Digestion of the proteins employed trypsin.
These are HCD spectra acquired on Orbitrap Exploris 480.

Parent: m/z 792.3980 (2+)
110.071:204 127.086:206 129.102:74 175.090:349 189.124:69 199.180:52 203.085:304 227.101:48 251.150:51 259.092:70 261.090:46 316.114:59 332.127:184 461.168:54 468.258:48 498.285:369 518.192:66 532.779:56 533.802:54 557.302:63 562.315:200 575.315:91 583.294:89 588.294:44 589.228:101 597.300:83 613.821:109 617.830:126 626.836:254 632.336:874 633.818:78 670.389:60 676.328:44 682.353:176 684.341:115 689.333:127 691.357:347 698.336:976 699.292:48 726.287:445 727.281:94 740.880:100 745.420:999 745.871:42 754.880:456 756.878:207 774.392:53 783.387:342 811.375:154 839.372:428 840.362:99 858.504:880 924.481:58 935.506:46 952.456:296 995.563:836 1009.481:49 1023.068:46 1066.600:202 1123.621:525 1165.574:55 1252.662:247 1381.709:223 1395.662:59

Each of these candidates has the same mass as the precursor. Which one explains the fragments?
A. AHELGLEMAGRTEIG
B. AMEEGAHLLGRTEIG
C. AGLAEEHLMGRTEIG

B
Matched b and y ion counts: 12 for A, 31 for B and 12 for C.

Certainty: high
Annotation:
y2	189.124
y5	575.315
y6	632.336
y7	745.420
y8	858.504
y9	995.563
y9^2	498.285
y10	1066.600
y10^2	533.802
y11	1123.621
y11^2	562.315
y12	1252.662
y12^2	626.836
y13	1381.709
y13^2	691.357
y14^2	756.878
b2	203.085
b3	332.127
b4	461.168
b5	518.192
b6	589.228
b7	726.287
b8	839.372
b9	952.456
b10	1009.481
b11	1165.574
b11^2	583.294
b12^2	633.818
b13	1395.662
b13^2	698.336
b14^2	754.880
y5-H2O	557.302
y12-H2O^2	617.830
y13-H2O^2	682.353
b13-H2O^2	689.333
b14-H2O^2	745.871
a2	175.090
a8	811.375
precursor-H2O^2	783.387
int HL	251.150
int EE	259.092
int ME	261.090
int EEG	316.114
H immonium	110.071